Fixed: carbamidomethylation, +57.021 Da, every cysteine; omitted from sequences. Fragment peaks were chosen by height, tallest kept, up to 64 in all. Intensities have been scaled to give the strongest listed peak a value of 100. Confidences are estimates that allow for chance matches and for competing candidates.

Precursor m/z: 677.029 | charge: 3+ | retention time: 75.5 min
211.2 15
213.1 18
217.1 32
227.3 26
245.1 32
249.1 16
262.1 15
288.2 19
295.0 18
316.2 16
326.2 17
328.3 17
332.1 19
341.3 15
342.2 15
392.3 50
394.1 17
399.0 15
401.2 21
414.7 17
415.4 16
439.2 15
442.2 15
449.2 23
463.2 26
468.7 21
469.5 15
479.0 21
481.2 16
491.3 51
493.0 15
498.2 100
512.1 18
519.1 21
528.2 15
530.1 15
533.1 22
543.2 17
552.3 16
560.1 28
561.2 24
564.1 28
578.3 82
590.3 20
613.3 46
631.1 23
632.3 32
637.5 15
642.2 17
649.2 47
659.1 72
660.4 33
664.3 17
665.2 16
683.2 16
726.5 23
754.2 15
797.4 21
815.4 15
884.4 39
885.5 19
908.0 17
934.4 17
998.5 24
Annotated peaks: 288.2 = y2 +IR, 401.2 = y3 +L, 498.2 = y4 +P, 613.3 = y5 +D, 726.5 = y6 +L, 797.4 = y7 +A, 884.4 = y8 +S, 213.1 = b2 +PD, 326.2 = b3 +I, 439.2 = b4 +L, 552.3 = b5 +L, 683.2 = b6 +M, 998.5 = b9 +DEA, 481.2 = y4-NH3, 885.5 = y8 13C
Best hit: PDILLMDEAFSALDPLIR
How sure: almost certain, 99%
Chemical formula: C92H149N21O28S; Share of listed intensity explained: 26%; Cleavages seen: 13 of 17; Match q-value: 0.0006; Species: Bacillus subtilis; Neutral mass: 2028.065 Da; Peptide ends: one end was not made by the enzyme; Residues whose order the peaks leave open: P1-D2, D7-A9, I17-R18

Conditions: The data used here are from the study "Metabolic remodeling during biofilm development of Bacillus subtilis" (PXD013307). The sample was taken from Bacillus subtilis subsp. subtilis NCIB 3610 = ATCC 6051 = DSM 10. The proteins were cleaved with trypsin. The peptide ions were fragmented by HCD. The fragment scans are low resolution (about ±0.5 m/z).